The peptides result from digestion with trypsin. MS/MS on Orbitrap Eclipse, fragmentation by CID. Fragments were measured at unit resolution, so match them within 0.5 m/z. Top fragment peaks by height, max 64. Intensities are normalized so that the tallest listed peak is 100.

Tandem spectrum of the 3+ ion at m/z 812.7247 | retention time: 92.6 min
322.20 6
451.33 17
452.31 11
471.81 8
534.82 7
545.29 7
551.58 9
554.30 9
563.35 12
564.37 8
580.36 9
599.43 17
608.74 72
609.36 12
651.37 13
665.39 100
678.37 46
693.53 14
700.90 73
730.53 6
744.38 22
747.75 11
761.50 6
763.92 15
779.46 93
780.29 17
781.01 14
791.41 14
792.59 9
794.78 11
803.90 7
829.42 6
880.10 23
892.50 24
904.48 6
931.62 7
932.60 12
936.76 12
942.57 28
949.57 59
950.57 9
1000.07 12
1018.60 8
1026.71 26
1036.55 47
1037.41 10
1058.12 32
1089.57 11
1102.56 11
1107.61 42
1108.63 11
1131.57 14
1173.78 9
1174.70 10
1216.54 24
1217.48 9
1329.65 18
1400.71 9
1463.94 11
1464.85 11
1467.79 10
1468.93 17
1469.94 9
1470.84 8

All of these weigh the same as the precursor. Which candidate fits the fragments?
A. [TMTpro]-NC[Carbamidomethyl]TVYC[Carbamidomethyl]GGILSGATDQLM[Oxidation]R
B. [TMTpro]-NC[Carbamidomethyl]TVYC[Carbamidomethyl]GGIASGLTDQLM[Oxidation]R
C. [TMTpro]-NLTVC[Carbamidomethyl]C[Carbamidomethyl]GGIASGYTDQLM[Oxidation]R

B

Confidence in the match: 98%
Matched peaks:
- 322.20: y2 +M[Oxidation]R
- 563.35: y4 +QL
- 678.37: y5 +D
- 892.50: y7 +LT
- 949.57: y8 +G
- 1036.55: y9 +S
- 1107.61: y10 +A
- 554.30: y10++
- 747.75: y14++
- 942.57: b5
- 471.81: b5++
- 1102.56: b6 +C[Carbamidomethyl]
- 1216.54: b8 +GG
- 608.74: b8++
- 1329.65: b9 +I
- 665.39: b9++
- 1400.71: b10 +A
- 700.90: b10++
- 744.38: b11++ +S
- 880.10: b14++ +GLT
- 1058.12: b17++ +DQL
- 931.62: y8-H2O
- 932.60: y8-NH3
- 1089.57: y10-H2O
- 763.92: b12-H2O++
- 779.46: y6 or b4
- 1131.57: b18++ or a7
- 950.57: y8 iso1
- 1037.41: y9 iso1
- 1108.63: y10 iso1
- 1217.48: b8 iso1